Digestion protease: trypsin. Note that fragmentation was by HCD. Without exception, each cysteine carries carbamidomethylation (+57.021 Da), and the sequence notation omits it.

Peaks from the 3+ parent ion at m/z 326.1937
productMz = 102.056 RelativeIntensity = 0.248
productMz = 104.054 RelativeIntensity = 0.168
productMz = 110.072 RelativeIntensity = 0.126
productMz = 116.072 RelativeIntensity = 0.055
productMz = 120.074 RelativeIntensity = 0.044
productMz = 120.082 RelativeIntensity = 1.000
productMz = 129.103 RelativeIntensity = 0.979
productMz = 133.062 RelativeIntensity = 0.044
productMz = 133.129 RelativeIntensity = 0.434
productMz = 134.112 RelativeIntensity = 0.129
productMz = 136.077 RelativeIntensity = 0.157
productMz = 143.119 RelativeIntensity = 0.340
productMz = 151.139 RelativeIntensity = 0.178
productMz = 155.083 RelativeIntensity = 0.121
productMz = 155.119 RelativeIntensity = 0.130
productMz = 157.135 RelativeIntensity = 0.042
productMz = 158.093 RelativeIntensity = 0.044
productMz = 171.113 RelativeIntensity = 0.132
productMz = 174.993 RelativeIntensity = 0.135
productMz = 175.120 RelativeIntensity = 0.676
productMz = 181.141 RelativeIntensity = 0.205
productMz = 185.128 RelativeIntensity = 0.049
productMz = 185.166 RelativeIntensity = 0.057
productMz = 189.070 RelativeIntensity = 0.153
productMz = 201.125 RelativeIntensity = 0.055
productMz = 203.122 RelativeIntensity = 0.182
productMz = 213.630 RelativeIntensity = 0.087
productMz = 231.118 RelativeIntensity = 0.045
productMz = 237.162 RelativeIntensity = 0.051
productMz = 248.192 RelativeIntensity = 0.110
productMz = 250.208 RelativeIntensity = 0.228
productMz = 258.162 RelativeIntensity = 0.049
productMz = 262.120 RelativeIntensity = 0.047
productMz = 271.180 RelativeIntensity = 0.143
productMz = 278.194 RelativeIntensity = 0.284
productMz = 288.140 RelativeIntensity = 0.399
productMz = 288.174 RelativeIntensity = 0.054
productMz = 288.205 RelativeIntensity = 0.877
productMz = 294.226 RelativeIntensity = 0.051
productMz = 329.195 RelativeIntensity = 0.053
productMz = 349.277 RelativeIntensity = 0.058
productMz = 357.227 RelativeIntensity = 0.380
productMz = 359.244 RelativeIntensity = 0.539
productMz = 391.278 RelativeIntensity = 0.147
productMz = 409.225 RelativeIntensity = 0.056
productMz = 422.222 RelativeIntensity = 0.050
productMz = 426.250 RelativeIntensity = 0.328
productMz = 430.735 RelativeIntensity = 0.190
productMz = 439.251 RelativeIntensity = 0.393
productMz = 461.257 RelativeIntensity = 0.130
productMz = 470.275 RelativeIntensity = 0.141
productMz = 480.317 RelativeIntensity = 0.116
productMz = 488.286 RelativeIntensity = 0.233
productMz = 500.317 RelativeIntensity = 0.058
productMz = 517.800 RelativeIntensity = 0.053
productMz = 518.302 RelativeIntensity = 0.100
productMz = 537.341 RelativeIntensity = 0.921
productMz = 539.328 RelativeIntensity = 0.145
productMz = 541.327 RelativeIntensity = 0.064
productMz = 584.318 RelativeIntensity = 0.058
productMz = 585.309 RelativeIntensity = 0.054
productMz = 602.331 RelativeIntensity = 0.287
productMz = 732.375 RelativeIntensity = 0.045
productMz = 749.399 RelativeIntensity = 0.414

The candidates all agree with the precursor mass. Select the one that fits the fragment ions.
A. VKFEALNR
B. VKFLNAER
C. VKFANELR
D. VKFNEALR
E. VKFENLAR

D, namely VKFNEALR.

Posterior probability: 0.99
Annotation: 120.08 [immonium F] | 288.21 [y2] | 175.12 [y1] | 359.24 [y3] | 749.40 [y6] | 439.25 [y7++] | 357.23 [b3-H2O] | 602.33 [y5] | 102.06 [immonium E] | 488.29 [y4] | 430.74 [y7-NH3++] | 271.18 [y2-NH3] | 470.28 [y4-H2O] | 584.32 [y5-H2O] | 585.31 [y5-NH3] | 185.13 [int. AL] | 262.12 [int. FN] | 732.38 [y6-NH3] | 158.09 [y1-NH3] | 157.14 [int. AL-CO]